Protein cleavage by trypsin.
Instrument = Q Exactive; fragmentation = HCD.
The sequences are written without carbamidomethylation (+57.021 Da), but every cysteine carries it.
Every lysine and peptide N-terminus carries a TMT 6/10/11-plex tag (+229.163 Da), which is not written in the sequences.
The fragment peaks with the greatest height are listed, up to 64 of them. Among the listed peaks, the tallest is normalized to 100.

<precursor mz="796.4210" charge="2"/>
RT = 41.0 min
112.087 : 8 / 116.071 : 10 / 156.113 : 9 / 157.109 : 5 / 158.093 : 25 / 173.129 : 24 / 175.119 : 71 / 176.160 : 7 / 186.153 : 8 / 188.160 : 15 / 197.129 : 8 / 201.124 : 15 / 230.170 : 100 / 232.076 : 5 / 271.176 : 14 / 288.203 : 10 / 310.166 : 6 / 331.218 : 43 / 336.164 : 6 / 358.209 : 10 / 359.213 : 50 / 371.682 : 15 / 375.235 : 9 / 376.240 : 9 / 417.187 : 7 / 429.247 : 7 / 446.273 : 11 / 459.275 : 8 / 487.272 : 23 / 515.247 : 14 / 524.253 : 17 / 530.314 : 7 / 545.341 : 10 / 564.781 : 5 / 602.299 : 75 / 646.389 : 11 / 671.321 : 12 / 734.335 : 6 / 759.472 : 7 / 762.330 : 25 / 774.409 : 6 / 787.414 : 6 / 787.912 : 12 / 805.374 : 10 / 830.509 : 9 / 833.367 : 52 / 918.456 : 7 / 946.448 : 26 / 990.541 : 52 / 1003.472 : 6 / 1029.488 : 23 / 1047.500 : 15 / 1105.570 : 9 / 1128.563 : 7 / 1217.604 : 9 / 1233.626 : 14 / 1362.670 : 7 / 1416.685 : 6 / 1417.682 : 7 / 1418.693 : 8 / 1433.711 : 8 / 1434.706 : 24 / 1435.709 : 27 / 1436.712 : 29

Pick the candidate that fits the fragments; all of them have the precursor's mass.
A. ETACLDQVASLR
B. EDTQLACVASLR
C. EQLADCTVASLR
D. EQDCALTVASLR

Candidate D: EQDCALTVASLR. The number of matched b and y ions is 9 for A, 9 for B, 13 for C and 19 for D.

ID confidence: 99%
Annotation:
immonium R-17: 112.087
y1-18: 157.109
y1-17: 158.093
internal-TV-28: 173.129
y1: 175.119
internal-TV: 201.124
cleaved tag: 230.170
internal-CA: 232.076
y2-17: 271.176
y2: 288.203
a1: 331.218
y3-17: 358.209
b1: 359.213
y3: 375.235
y4-17: 429.247
y4: 446.273
a2: 459.275
b2: 487.272
y5: 545.341
b3: 602.299
y6: 646.389
a4: 734.335
y7: 759.472
b4: 762.330
precursor-18^2: 787.414
precursor-17^2: 787.912
a5: 805.374
y8: 830.509
b5: 833.367
a6: 918.456
b6: 946.448
y9: 990.541
b7-18: 1029.488
b7: 1047.500
y10: 1105.570
b8-18: 1128.563
b9: 1217.604
y11: 1233.626